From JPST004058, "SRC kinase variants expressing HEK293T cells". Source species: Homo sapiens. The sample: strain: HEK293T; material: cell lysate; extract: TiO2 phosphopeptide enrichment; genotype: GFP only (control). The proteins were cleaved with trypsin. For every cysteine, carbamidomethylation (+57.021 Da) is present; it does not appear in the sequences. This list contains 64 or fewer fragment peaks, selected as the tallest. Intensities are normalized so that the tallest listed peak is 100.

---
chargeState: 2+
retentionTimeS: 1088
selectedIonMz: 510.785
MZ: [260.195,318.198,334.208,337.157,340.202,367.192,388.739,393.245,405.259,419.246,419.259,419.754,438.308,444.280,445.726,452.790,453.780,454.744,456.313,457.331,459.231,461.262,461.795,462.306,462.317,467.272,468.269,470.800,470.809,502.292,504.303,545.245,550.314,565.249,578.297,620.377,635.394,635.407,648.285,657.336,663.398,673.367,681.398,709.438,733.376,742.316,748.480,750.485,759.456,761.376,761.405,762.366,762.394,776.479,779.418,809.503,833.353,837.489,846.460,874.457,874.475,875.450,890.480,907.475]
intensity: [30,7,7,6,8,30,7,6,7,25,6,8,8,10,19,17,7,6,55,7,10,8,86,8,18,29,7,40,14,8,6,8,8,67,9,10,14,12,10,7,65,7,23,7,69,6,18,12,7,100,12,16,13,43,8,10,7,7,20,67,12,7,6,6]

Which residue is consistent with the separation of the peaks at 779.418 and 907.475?
For a gap of 128.057, the match is glutamine (Q), with residue mass 128.059.

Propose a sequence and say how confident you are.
{"LQRS[Phospho]PVLK": "99%"}

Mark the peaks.
761.376 -> b6; 461.795 -> precursor-98(2+); 733.376 -> a6; 874.457 -> b7; 565.249 -> b4; 663.398 -> b6-98; 456.313 -> y4; 776.479 -> b7-98; 260.195 -> y2; 467.272 -> b4-98; 846.460 -> a7; 445.726 -> y7-17(2+); 762.394 -> y6-17; 761.405 -> y6-18; 809.503 -> y7-98; 438.308 -> y4-18; 779.418 -> y6; 388.739 -> b7-98(2+); 405.259 -> y7-98(2+); 907.475 -> y7